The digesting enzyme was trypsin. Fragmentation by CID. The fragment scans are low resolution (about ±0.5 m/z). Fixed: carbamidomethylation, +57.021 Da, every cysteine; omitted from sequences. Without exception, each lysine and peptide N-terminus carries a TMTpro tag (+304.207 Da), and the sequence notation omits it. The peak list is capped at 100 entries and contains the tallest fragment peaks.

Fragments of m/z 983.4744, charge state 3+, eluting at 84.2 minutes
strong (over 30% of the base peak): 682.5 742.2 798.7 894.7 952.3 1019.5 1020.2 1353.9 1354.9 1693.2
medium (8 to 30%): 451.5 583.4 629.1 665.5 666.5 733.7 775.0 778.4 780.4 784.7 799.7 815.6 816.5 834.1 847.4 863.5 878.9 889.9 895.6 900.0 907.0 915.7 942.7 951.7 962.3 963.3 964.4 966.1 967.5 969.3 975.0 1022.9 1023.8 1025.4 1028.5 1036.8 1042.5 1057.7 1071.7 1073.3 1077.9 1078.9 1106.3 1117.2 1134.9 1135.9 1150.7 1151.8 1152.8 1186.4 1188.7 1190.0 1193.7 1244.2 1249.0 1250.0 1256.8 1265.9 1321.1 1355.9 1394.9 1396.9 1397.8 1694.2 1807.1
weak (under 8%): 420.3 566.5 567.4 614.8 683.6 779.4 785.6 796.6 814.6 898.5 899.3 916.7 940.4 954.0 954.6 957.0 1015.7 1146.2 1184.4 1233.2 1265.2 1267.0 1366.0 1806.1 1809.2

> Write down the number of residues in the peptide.
Length: 22 residues.

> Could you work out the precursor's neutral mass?
Using (m/z − 1.00728) × 3, the mass is 2947.401 Da.

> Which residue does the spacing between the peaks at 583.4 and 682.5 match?
Subtraction gives 99.1, which matches the residue mass of valine (V) (99.1).

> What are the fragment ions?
[(915.7, "y15 2+"), (964.4, "y16 2+ +P"), (1028.5, "y17 2+ +Q"), (1265.2, "y21 2+"), (420.3, "b1 +D"), (583.4, "b2 +Y"), (682.5, "b3 +V"), (894.7, "b5 +PD"), (1022.9, "b6 +Q"), (742.2, "b10 2+"), (629.1, "b8 2+ or y10 2+"), (798.7, "y13 2+ or b11 2+"), (1256.8, "y10 or b8"), (1353.9, "y11 or b9"), (1693.2, "b12 or y14"), (683.6, "b3 isotope"), (895.6, "b5 isotope"), (1023.8, "b6 isotope")]

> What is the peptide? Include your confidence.
DYVPDQPHPEIPYQCPMTFGPR, 0.99

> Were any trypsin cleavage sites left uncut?
Missed cleavages: none.